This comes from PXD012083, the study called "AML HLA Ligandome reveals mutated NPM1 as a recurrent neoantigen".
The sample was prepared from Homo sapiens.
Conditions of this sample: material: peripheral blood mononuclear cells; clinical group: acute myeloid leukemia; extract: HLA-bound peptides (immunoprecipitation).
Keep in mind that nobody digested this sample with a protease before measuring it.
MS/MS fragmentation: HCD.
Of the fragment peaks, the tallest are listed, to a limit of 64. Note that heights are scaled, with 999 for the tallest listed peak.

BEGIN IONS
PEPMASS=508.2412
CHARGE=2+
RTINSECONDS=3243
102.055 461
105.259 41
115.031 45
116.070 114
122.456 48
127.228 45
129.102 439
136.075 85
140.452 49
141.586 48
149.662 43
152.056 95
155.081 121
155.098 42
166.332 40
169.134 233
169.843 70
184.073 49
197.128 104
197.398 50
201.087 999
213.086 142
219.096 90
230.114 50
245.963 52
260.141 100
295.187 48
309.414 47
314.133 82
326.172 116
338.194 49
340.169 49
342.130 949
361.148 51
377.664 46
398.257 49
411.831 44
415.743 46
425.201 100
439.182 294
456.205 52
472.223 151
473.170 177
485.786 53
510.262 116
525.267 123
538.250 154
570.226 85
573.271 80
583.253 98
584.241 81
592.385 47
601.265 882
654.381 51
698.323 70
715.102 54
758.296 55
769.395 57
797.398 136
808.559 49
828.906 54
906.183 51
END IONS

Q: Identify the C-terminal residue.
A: That is alanine (A).

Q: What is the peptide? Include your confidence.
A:
1. KMPDEPVEA (prob. 99%)

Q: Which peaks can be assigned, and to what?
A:
- y2-H2O+, 201.087
- int PDE, 342.130
- b5+, 601.265
- immonium E, 102.055
- int PDEP, 439.182
- int MPDE, 473.170
- int PDEPV, 538.250
- b4+, 472.223
- b7+, 797.398
- int EPV, 326.172
- b2+, 260.141
- b5-H2O+, 583.253
- y2+, 219.096
- b5-NH3+, 584.241
- a5+, 573.271
- b6+, 698.323
- a7+, 769.395
- b3-NH3+, 340.169

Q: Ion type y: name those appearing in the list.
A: y2.

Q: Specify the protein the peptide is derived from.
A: Bromodomain-containing protein 3 (BRD3, Q15059), residues 414 to 422.